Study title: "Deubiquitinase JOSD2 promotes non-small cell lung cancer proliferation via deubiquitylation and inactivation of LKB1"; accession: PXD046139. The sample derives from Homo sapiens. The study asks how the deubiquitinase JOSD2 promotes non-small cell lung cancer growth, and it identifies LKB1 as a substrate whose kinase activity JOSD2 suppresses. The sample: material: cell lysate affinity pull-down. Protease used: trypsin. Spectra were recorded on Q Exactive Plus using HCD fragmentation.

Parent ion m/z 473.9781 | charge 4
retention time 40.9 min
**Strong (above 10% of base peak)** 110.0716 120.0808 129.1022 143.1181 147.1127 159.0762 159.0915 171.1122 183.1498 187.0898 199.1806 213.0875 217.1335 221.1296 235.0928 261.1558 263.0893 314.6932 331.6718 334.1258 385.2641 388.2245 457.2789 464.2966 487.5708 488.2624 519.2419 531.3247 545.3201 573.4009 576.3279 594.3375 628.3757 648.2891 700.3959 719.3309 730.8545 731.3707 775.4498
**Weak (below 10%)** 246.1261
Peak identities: {"y1": 147.1127, "y2": 261.1558, "y4": 457.2789, "y5": 594.3375, "y8 2+": 488.2624, "y12 2+": 730.8545, "y12 3+": 487.5708, "b2": 263.0893, "b3": 334.1258, "y1-H2O": 129.1022, "a2": 235.0928, "imm. H": 110.0716, "imm. F": 120.0808, "imm. W": 159.0915}
Top candidate: MMAVPDSWPFHHPVNK
Probability: 99%
Modifications: none
Molecular formula: C87H125N23O21S2
Theoretical neutral mass: 1891.8862 Da
Matched intensity: 40%
Cleavages seen: 8 of 15
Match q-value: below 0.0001
Measured neutral mass: 1891.883 Da
Residues the ladder does not order: P5-W8, P9-H11, P13-V14